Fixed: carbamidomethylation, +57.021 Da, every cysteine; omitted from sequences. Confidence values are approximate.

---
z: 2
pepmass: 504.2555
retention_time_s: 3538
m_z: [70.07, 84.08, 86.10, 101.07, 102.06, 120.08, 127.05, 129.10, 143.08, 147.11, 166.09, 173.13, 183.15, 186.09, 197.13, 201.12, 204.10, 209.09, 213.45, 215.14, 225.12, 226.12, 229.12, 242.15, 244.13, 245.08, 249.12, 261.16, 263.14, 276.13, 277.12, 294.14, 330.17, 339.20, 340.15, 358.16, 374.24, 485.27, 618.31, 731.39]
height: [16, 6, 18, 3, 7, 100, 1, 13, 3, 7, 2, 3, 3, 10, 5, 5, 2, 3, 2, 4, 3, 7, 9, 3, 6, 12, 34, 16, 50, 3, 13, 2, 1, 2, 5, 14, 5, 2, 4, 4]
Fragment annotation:
- 147.11: y1 +K
- 261.16: y2 +N
- 374.24: y3 +L
- 618.31: y5 +DE
- 731.39: y6 +L
- 277.12: b2 +FE
- 129.10: y1-H2O
- 244.13: y2-NH3
- 485.27: y4-H2O
- 249.12: a2
- 201.12: int(LD-CO)
- 229.12: int(LD)
- 245.08: int(DE)
- 340.15: int(ELD-H2O)
- 358.16: int(ELD)
- 84.08: K-NH3 immonium
- 86.10: L/I immonium
- 102.06: E immonium
- 120.08: F immonium
Possible identities:
- FELDELNK 99%
Mods: none
Molecular formula: C45H70N10O16
Precursor error: -0.7 ppm
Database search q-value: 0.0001
Protein: Serine--tRNA ligase, cytoplasmic (SES1, P07284)
Protein's organism: Saccharomyces cerevisiae
Order not fixed by the main ion series: F1-E2, D4-E5

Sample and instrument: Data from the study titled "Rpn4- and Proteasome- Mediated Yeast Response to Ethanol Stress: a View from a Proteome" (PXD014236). This one is from Saccharomyces cerevisiae. Conditions of this sample: medium: YPD. Protease: trypsin. Instrument of acquisition: Q Exactive HF.